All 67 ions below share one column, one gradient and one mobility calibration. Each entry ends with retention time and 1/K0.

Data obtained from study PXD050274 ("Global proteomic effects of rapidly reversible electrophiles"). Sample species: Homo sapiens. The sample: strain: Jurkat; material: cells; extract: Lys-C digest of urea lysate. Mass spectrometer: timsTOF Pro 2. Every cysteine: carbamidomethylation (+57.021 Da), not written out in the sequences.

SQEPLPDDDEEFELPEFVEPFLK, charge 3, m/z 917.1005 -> 1/K0 1.067, RT 52.7 min
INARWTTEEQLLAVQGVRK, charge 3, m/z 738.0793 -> 1/K0 0.963, RT 31.8 min
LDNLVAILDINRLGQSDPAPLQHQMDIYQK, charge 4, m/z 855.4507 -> 1/K0 1.008, RT 44.4 min
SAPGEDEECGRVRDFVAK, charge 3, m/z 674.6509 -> 1/K0 0.862, RT 23.8 min
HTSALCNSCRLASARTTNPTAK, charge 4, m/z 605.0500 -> 1/K0 0.846, RT 18.8 min
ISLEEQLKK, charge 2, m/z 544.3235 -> 1/K0 0.877, RT 27.3 min
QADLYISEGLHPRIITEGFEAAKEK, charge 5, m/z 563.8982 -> 1/K0 0.854, RT 34.5 min
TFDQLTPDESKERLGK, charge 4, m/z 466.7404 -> 1/K0 0.714, RT 24.8 min
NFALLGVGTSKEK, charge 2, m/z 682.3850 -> 1/K0 1.018, RT 30.9 min
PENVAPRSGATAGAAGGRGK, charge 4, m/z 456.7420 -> 1/K0 0.774, RT 14.0 min
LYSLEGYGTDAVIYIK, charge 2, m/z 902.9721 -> 1/K0 1.118, RT 41.2 min
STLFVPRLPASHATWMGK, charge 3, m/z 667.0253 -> 1/K0 0.884, RT 35.0 min
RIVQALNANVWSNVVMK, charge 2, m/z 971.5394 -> 1/K0 1.139, RT 37.2 min
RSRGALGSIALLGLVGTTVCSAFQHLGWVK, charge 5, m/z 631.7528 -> 1/K0 0.884, RT 55.3 min
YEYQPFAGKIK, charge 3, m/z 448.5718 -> 1/K0 0.765, RT 27.6 min
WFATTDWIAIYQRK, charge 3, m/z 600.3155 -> 1/K0 0.854, RT 42.1 min
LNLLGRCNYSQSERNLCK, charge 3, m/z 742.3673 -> 1/K0 0.961, RT 26.2 min
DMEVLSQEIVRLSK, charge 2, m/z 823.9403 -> 1/K0 1.077, RT 40.5 min
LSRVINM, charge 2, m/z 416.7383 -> 1/K0 0.747, RT 27.0 min
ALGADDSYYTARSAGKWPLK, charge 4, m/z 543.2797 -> 1/K0 0.831, RT 29.6 min
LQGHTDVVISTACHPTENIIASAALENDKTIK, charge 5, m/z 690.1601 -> 1/K0 0.983, RT 32.6 min
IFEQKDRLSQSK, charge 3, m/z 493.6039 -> 1/K0 0.769, RT 18.0 min
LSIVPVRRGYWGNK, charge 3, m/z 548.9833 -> 1/K0 0.815, RT 28.3 min
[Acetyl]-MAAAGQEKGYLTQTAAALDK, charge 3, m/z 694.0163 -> 1/K0 0.918, RT 26.1 min
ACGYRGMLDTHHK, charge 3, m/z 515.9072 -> 1/K0 0.775, RT 17.8 min
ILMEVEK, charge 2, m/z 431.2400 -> 1/K0 0.748, RT 26.0 min
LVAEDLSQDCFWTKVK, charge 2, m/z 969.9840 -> 1/K0 1.212, RT 36.3 min
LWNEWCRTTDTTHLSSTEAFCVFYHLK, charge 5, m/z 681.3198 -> 1/K0 0.948, RT 40.8 min
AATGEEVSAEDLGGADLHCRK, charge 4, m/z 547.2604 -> 1/K0 0.799, RT 24.2 min
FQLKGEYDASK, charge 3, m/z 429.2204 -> 1/K0 0.787, RT 23.2 min
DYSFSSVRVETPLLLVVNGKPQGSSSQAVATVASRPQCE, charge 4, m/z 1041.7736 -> 1/K0 1.197, RT 42.4 min
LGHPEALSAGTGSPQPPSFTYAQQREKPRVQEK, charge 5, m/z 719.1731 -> 1/K0 0.940, RT 25.5 min
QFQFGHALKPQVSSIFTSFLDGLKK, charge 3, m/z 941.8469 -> 1/K0 1.127, RT 45.7 min
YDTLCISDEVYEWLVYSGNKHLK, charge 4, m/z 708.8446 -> 1/K0 0.893, RT 47.2 min
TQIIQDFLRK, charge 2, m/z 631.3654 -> 1/K0 0.927, RT 33.2 min
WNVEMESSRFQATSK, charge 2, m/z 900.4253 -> 1/K0 1.112, RT 29.0 min
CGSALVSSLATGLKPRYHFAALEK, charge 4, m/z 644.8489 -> 1/K0 0.956, RT 35.4 min
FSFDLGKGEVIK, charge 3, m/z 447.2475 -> 1/K0 0.817, RT 34.6 min
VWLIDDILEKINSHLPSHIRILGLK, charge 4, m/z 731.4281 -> 1/K0 0.929, RT 52.7 min
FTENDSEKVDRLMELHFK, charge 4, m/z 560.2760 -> 1/K0 0.782, RT 32.6 min
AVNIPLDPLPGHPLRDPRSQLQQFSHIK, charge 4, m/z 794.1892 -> 1/K0 0.951, RT 36.5 min
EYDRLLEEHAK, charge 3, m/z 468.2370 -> 1/K0 0.758, RT 22.1 min
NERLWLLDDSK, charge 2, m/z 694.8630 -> 1/K0 0.966, RT 34.1 min
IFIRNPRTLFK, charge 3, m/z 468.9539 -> 1/K0 0.739, RT 29.4 min
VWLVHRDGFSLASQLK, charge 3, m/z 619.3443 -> 1/K0 0.867, RT 33.9 min
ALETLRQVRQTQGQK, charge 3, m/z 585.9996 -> 1/K0 0.813, RT 19.5 min
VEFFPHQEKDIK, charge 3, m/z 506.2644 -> 1/K0 0.782, RT 25.1 min
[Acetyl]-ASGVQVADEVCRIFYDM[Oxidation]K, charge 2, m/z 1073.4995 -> 1/K0 1.246, RT 47.0 min
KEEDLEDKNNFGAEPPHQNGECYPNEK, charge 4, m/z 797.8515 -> 1/K0 0.939, RT 22.2 min
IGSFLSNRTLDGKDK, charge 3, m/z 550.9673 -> 1/K0 0.809, RT 25.9 min
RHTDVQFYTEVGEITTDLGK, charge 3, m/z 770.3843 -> 1/K0 0.963, RT 37.3 min
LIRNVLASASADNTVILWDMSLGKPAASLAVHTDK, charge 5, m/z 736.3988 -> 1/K0 1.003, RT 43.1 min
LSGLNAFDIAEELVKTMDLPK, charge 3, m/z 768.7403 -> 1/K0 0.973, RT 56.5 min
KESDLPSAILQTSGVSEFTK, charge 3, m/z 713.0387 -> 1/K0 0.876, RT 38.2 min
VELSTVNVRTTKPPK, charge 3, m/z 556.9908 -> 1/K0 0.809, RT 22.3 min
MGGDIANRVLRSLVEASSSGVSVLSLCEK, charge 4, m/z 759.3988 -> 1/K0 0.991, RT 50.6 min
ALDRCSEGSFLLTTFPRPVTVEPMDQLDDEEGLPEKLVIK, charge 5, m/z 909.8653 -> 1/K0 1.091, RT 44.5 min
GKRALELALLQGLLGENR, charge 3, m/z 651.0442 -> 1/K0 0.844, RT 49.5 min
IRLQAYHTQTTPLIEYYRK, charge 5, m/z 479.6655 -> 1/K0 0.806, RT 29.1 min
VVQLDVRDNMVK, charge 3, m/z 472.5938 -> 1/K0 0.789, RT 27.7 min
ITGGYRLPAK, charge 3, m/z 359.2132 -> 1/K0 0.706, RT 21.7 min
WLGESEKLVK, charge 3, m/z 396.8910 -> 1/K0 0.746, RT 27.0 min
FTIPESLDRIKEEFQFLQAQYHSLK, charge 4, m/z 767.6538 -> 1/K0 0.964, RT 48.4 min
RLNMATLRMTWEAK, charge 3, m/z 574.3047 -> 1/K0 0.872, RT 31.7 min
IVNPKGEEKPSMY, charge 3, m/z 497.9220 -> 1/K0 0.801, RT 21.7 min
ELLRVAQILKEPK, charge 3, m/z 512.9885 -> 1/K0 0.814, RT 31.7 min
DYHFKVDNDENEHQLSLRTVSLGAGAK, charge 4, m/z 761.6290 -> 1/K0 0.963, RT 30.0 min